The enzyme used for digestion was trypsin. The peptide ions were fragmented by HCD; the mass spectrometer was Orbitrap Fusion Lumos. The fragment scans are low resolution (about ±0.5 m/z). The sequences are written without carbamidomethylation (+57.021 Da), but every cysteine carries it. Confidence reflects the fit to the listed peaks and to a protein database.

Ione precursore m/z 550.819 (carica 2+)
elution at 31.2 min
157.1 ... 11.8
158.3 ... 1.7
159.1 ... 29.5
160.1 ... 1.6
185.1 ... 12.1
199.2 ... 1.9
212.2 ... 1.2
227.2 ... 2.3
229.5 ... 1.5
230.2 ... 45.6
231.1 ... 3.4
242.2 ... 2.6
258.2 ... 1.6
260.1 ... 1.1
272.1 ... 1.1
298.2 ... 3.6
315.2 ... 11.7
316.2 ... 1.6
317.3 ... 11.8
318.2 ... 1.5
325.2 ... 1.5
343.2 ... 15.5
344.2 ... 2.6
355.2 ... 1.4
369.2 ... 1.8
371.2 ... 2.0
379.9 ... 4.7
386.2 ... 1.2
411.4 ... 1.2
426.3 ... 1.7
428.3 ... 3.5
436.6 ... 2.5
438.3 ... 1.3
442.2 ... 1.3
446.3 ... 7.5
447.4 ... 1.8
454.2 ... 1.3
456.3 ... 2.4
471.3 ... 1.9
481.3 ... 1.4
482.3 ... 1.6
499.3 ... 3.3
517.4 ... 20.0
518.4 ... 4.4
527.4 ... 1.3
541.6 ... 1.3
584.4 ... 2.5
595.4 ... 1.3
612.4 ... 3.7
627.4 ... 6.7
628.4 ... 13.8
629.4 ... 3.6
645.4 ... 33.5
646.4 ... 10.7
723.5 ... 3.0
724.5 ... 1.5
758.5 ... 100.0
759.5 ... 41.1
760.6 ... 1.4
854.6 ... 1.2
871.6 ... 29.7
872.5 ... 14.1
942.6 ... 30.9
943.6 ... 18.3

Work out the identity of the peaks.
b2+ at 159.1 | b3+ at 230.2 | y2-H2O+ at 242.2 | a4+ at 315.2 | y3+ at 317.3 | b4+ at 343.2 | y7++ at 379.9 | y8++ at 436.6 | y4+ at 446.3 | y4+ M+1 at 447.4 | b5+ at 456.3 | y5-H2O+ at 499.3 | y5+ at 517.4 | y5+ M+1 at 518.4 | b6+ at 584.4 | y6-NH3+ at 628.4 | y6-NH3+ M+1 at 629.4 | y6+ at 645.4 | y6+ M+1 at 646.4 | y7+ at 758.5 | y7+ M+1 at 759.5 | y8+ at 871.6 | y8+ M+1 at 872.5 | y9+ at 942.6 | y9+ M+1 at 943.6

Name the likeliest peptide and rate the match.
SAAILQAEGLK (99%)

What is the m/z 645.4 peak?
The signal at m/z 645.4 is annotated y6+: the last 6 residues (QAEGLK), charge 1+.